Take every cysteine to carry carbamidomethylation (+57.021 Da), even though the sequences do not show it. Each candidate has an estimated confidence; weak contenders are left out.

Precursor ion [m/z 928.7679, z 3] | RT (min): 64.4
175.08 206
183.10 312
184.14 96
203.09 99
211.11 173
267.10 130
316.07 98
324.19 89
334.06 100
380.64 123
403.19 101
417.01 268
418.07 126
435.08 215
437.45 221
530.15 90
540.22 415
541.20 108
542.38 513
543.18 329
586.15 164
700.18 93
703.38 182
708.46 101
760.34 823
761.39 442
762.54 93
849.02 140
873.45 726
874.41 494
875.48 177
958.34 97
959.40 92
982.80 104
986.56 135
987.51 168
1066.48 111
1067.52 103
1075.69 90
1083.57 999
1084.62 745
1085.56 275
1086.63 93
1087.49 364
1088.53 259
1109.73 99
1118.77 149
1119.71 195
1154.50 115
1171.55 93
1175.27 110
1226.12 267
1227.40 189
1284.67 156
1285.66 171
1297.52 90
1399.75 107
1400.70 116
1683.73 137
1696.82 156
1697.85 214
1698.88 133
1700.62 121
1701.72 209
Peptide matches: unidentified
Precursor neutral mass: 2783.282 Da

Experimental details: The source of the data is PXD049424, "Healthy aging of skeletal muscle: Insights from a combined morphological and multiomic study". This sample is of Homo sapiens origin. The digesting enzyme was trypsin. MS2 spectra: HCD, acquired on Orbitrap Fusion Lumos. Fragment tolerance: 0.5 m/z.